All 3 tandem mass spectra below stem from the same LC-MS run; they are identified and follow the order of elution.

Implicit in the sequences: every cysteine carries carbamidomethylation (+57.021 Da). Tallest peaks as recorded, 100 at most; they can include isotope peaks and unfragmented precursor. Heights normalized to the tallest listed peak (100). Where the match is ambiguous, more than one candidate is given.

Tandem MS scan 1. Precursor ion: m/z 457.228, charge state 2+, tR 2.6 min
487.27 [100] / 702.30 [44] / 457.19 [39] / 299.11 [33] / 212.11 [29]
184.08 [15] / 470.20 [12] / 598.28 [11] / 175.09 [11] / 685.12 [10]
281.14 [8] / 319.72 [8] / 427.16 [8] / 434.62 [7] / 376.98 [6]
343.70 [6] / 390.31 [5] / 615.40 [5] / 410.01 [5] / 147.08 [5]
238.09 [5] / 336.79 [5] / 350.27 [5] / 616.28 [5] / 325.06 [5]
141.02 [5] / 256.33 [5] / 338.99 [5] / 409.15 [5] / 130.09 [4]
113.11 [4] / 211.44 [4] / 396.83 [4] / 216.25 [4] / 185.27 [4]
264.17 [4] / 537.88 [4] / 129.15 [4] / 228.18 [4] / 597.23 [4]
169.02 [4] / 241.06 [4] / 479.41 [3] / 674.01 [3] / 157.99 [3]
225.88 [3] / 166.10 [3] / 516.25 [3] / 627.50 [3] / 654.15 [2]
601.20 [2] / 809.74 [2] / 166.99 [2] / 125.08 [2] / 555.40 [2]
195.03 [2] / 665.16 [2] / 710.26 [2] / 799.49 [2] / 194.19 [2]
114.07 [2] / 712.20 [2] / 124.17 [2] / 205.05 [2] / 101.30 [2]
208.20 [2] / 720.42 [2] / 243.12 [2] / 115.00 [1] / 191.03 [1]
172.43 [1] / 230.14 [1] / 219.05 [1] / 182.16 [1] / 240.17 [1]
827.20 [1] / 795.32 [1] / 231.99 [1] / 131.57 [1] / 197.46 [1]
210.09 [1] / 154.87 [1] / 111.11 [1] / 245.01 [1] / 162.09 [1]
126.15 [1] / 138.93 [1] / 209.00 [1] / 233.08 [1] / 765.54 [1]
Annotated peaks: 175.09 (y1 +R); 487.27 (y5); 615.40 (y6 +Q); 299.11 (b4); 427.16 (b5 +Q); 228.18 (y2-H2O); 470.20 (y5-NH3); 597.23 (y6-H2O); 598.28 (y6-NH3); 184.08 (b3-H2O); 281.14 (b4-H2O); 409.15 (b5-H2O)
Proposed peptide: GGSPQGSPAR
Posterior probability: 90%
Other candidates: GGPSQGSPAR 5%
Modified residues: none | Order not shown by the fragments: G1-P4, G6-A9

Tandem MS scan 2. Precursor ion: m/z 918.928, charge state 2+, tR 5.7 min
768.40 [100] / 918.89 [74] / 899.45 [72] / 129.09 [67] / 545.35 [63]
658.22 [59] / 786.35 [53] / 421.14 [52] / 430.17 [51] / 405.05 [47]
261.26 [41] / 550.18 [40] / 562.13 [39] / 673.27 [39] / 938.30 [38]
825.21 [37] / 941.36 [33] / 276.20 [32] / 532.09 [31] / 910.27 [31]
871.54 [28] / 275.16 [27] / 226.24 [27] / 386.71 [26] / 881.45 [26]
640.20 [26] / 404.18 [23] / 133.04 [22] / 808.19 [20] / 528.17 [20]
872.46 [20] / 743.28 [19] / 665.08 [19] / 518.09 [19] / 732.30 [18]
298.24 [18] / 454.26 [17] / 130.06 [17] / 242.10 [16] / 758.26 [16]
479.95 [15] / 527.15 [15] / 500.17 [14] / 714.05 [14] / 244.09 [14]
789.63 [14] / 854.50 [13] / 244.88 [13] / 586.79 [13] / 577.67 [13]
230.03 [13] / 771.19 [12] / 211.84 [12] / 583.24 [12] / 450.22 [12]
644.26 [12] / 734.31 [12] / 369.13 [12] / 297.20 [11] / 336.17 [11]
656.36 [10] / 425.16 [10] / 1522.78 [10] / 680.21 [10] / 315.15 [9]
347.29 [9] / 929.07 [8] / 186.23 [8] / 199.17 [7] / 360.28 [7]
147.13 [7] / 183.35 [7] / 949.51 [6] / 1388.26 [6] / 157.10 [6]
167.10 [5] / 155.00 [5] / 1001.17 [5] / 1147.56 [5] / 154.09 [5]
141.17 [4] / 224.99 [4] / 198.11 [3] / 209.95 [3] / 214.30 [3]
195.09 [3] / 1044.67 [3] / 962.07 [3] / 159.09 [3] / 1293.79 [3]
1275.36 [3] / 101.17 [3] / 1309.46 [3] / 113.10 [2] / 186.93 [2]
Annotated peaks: 147.13 (y1 +K); 261.26 (y2 +N); 421.14 (y3 +C); 550.18 (y4 +E); 665.08 (y5 +D); 825.21 (y6 +C); 938.30 (y7 +L); 583.24 (y9++ +LI); 1522.78 (y12 +DDK); 186.23 (b2 +KG); 315.15 (b3 +E); 430.17 (b4 +D); 545.35 (b5 +D); 673.27 (b6 +K); 786.35 (b7 +L); 899.45 (b8 +I); 450.22 (b8++); 586.79 (b10++ +LC); 644.26 (b11++ +D); 129.09 (y1-H2O); 244.09 (y2-NH3); 404.18 (y3-NH3); 808.19 (y6-NH3); 1147.56 (y9-NH3); 297.20 (b3-H2O); 298.24 (b3-NH3); 527.15 (b5-H2O); 528.17 (b5-NH3); 656.36 (b6-NH3); 768.40 (b7-H2O); 881.45 (b8-H2O); 101.17 (a1); 910.27 (prec-H2O++)
Proposed peptide: KGEDDKLILCDECNK
Posterior probability: 99%
Modified residues: only the fixed ones | Order not shown by the fragments: K1-G2

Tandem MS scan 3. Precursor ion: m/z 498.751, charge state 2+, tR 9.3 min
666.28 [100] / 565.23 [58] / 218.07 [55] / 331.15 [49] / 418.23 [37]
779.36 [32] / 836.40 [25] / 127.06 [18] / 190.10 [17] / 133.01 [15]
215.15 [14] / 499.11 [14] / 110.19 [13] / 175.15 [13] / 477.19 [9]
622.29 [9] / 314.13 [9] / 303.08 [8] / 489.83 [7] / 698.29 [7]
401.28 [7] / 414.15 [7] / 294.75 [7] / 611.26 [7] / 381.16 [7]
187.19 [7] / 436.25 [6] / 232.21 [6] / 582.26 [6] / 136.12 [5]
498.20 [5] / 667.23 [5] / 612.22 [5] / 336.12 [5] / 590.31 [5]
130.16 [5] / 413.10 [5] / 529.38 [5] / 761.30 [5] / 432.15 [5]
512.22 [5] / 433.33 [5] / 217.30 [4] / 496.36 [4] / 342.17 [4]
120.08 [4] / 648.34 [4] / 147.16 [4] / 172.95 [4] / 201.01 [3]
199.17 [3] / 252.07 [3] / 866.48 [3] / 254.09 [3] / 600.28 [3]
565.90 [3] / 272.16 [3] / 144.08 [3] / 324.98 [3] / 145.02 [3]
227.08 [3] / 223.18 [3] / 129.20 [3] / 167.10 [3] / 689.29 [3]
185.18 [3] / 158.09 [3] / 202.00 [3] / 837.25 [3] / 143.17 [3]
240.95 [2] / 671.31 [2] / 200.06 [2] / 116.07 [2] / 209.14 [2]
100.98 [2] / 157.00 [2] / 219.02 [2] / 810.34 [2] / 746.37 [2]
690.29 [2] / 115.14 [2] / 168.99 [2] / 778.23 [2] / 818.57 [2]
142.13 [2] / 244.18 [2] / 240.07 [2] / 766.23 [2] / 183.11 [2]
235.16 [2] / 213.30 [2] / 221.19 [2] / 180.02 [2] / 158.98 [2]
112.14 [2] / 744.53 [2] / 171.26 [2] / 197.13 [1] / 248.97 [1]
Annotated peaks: 175.15 (y1 +R); 232.21 (y2 +G); 418.23 (y4 +SV); 565.23 (y5 +F); 666.28 (y6 +T); 779.36 (y7 +L); 836.40 (y8 +G); 218.07 (b2 +CG); 432.15 (b4 +LT); 158.09 (y1-NH3); 215.15 (y2-NH3); 414.15 (b4-H2O); 133.01 (a1); 190.10 (a2); 303.08 (a3); 314.13 (y3-NH3 or b3-NH3); 331.15 (y3 or b3); 120.08 (imm. F); 667.23 (y6 isotope); 837.25 (y8 isotope)
Proposed peptide: CGLTFSVGR
Posterior probability: 99%
Modified residues: only the fixed ones | Order not shown by the fragments: S6-V7

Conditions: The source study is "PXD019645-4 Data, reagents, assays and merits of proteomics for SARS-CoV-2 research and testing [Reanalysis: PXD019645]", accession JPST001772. Spectral libraries for DIA and PRM assays of viral proteins were also generated. Protease: trypsin. MS used: Orbitrap Fusion Lumos. Fragment masses are of low resolution, good to about 0.5 m/z.